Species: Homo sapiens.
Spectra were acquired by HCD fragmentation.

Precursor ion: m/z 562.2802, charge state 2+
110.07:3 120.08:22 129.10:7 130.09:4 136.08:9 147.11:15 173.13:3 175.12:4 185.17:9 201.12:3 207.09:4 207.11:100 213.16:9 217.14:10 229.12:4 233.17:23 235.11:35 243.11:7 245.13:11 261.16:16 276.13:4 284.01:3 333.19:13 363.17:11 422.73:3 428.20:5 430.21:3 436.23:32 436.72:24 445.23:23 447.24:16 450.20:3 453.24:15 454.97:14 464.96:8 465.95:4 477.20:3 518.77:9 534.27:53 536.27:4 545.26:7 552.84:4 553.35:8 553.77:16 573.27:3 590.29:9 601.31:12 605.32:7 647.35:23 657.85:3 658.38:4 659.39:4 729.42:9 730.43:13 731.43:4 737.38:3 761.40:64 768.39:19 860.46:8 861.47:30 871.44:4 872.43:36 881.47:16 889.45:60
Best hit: SFQNLSNWK (99%)
Modified residues: none
Precursor mass error: +0.0 ppm
Share of listed intensity explained: 66%
Backbone bonds with an ion: 8 of 8
Taxon: Homo sapiens
Order not shown by the fragments: none
Annotation: {"imm. F": 120.08, "y1-H2O": 129.10, "y1-NH3": 130.09, "y1": 147.11, "internal-LS-CO": 173.13, "internal-LS": 201.12, "a2": 207.11, "b2": 235.11, "internal-QN": 243.11, "internal-FQ": 276.13, "y2": 333.19, "b3": 363.17, "y3-NH3": 430.21, "y7-H2O(2+)": 436.23, "y7-NH3(2+)": 436.72, "y7(2+)": 445.23, "y3": 447.24, "y8(2+)": 518.77, "y4": 534.27, "parent-NH3(2+)": 553.77, "b5-NH3": 573.27, "b5": 590.29, "y5": 647.35, "y6": 761.40, "y7-H2O": 871.44, "y7-NH3": 872.43, "y7": 889.45}